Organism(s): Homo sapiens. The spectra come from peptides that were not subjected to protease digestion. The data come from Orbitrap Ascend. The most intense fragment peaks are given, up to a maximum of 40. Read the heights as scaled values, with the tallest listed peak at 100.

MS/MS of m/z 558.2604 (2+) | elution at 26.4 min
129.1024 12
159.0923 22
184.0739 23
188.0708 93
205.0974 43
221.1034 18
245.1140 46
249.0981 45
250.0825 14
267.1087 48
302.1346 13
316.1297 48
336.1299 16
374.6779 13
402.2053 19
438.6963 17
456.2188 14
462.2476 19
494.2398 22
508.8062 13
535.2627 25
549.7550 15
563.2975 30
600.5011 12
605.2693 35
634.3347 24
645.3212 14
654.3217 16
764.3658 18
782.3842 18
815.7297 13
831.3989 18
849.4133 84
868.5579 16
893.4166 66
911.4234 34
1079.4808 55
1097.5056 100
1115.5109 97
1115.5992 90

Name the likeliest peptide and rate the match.
EHSKATQEW
P(correct): 0.99

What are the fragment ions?
205.0974  y1+
849.4133  y7+
267.1087  b2+
654.3217  b6+
782.3842  b7+
911.4234  b8+
456.2188  b8++
316.1297  y2-H2O+
831.3989  y7-H2O+
249.0981  b2-H2O+
336.1299  b3-H2O+
535.2627  b5-H2O+
764.3658  b7-H2O+
893.4166  b8-H2O+
1115.5109  parent+
159.0923  immonium W